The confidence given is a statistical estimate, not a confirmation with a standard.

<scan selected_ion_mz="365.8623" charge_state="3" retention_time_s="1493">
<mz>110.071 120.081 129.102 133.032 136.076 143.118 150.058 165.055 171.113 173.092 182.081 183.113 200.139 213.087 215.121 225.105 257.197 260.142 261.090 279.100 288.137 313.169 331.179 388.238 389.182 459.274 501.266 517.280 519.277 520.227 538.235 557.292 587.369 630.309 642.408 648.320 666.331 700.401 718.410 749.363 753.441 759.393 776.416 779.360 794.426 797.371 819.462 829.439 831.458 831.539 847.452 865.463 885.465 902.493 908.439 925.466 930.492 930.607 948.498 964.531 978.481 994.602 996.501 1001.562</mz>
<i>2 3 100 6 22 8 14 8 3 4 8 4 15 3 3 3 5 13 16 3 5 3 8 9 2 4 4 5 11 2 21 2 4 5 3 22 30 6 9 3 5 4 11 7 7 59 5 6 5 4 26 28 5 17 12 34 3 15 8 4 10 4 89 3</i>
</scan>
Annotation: y1 at 150.06, y2 at 279.10, y4 at 538.24, y5 at 666.33, y6 at 797.37, y7 at 925.47, y8 at 996.50, b2 at 171.11, y2-H2O at 261.09, y4-H2O at 520.23, y5-H2O at 648.32, y6-H2O at 779.36, y7-NH3 at 908.44, a2 at 143.12, AK internal at 200.14, KK internal at 257.20, KM internal at 260.14, AKM internal at 331.18, KMK internal at 388.24, KME internal at 389.18, AKMK internal at 459.27, KKME internal at 517.28, MKKM internal at 519.28
Assignment: VAKMKKMEM, 99%
Chemical formula: C46H86N12O12S3
Calculated monoisotopic mass: 1094.5650 Da
Matched intensity: 51%
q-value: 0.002
From protein: Septin-7 (SEPTIN7, Q16181)
Organism: Homo sapiens
Measured neutral mass: 1094.565 Da
Residues whose order the peaks leave open: K6-M7

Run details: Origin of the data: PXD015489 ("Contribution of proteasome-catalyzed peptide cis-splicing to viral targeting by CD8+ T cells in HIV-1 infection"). This one is from Homo sapiens. Which protease was used? None; the peptides were measured undigested. Data acquired on Orbitrap Fusion Lumos.